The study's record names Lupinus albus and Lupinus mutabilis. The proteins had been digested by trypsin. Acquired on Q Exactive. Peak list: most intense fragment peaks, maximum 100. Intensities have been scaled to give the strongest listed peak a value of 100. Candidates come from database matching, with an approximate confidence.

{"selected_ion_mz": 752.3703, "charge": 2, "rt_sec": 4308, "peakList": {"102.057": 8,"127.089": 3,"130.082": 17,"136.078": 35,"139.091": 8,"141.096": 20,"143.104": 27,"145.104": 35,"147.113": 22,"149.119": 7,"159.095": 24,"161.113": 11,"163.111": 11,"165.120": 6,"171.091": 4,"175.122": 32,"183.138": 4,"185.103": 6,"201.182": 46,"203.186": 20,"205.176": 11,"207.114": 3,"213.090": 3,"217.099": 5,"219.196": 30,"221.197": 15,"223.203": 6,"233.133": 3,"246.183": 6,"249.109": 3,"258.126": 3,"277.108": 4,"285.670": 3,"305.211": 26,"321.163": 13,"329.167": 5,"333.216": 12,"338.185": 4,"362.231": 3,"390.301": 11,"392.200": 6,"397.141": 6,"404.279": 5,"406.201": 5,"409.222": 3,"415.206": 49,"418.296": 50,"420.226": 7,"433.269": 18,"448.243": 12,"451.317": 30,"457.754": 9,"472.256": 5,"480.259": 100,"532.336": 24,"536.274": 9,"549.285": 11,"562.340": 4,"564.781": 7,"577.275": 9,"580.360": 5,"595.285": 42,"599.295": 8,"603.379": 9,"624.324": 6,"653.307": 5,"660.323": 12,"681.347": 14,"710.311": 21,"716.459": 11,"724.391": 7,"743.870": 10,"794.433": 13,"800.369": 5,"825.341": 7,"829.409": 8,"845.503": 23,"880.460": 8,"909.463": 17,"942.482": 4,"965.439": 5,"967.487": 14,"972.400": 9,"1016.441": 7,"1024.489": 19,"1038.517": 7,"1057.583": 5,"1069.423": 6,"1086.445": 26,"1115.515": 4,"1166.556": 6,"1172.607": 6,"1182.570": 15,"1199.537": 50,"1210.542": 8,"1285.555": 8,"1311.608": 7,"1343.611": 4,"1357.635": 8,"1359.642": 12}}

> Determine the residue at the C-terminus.
R = arginine.

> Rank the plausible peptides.
[iTRAQ8plex]-LNFDDN[Deamidated]AAYR 99%

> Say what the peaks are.
136.078 (Imm-Y), 175.122 (y1), 305.211 (tag ion), 338.185 (y2), 390.301 (a1), 392.200 (y3-NH3), 409.222 (y3), 418.296 (b1), 480.259 (y4), 532.336 (b2), 595.285 (y5), 710.311 (y6), 743.870 (prec-NH3 2+), 794.433 (b4), 825.341 (y7), 909.463 (b5), 972.400 (y8), 1024.489 (b6), 1069.423 (y9-NH3), 1086.445 (y9), 1166.556 (b8), 1311.608 (b9-H2O)

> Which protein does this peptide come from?
Succinate--CoA ligase [ADP-forming] subunit beta, mitochondrial (Lalb_Chr02g0152651, A0A6A4R0Z8, Lupinus albus), residues 251 to 260; number of other genes with the same peptide: 4.

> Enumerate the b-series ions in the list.
b1, b2, b4, b5, b6 and b8.

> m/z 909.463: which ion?
Identity of m/z 909.463: b5 - the first 5 residues (LNFDD), charge 1+.

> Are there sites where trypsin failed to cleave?
No site was missed.